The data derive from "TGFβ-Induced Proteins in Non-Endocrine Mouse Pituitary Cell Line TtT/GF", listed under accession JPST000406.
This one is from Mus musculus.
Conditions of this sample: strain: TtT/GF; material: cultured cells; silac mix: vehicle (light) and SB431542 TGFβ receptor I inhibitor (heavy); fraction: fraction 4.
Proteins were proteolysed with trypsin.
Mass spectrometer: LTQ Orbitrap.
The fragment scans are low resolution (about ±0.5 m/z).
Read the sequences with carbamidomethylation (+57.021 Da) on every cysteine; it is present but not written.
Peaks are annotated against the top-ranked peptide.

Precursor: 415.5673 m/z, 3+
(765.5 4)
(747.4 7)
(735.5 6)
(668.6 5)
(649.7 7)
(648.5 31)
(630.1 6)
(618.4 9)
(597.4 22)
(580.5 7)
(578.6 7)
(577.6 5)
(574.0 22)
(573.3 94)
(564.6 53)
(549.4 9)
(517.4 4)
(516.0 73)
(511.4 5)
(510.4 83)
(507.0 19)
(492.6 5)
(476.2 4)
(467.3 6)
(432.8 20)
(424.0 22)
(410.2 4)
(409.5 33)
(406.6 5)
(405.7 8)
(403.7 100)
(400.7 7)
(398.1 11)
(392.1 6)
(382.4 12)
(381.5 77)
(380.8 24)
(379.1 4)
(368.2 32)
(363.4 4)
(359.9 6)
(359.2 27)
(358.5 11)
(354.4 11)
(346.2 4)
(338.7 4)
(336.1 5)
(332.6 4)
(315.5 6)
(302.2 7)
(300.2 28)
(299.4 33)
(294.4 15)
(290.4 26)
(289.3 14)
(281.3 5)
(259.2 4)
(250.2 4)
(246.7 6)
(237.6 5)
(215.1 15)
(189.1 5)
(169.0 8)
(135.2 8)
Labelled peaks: y2 at 294.4, y3 at 381.5, y4 at 510.4, y5 at 597.4, y5 2+ at 299.4, y6 at 668.6, y9 2+ at 516.0, y10 2+ at 573.3, b2 at 215.1, b5 at 577.6, b5 2+ at 289.3, b6 at 648.5, b7 at 735.5, b7 2+ at 368.2, b8 2+ at 432.8, y3-H2O at 363.4, y5-H2O 2+ at 290.4, y9-H2O 2+ at 507.0, b8-H2O 2+ at 424.0, y3 iso1 at 382.4, y4 iso1 at 511.4, b6 iso1 at 649.7
Shortlist:
1. VDK[+6.0201]LDASESLR[+6.0201], probability 99%
Matched intensity: 55%
Backbone bonds with an ion: 7 of 10
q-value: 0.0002
Residues the ladder does not order: K3-D5, L10-R11